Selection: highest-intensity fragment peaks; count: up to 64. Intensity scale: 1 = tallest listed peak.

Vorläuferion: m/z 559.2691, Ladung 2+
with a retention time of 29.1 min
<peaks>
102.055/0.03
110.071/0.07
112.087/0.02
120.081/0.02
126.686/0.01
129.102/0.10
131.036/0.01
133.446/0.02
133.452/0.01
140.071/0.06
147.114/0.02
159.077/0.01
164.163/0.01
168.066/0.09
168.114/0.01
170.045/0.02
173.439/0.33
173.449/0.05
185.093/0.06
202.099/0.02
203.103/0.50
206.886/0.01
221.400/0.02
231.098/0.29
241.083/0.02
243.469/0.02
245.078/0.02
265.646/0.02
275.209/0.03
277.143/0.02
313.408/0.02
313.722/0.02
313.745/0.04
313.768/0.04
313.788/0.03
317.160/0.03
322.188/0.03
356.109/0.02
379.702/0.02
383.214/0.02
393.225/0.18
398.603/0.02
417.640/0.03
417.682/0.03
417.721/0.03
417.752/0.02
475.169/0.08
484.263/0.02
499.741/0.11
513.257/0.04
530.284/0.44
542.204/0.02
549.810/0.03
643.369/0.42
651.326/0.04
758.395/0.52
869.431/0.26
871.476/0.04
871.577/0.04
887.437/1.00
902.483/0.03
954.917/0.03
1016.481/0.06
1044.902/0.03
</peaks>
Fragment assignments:
393.225	y3 +RAF
530.284	y4 +H
265.646	y4^2+
643.369	y5 +I
322.188	y5^2+
758.395	y6 +D
379.702	y6^2+
887.437	y7 +E
1016.481	y8 +E
231.098	b2 +TE
475.169	b4 +ED
513.257	y4-NH3
869.431	y7-H2O
499.741	y8-H2O^2+
203.103	a2
245.078	internal ED
102.055	imm. E
110.071	imm. H
112.087	imm. R-NH3
120.081	imm. F
Possible peptides:
  TEEDIHRAF (99%)
Modifications: none | Elemental formula: C48H72N14O17

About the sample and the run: The sample under study is from Homo sapiens. The experiment did not involve protease digestion of the sample. Acquisition instrument: Orbitrap Fusion.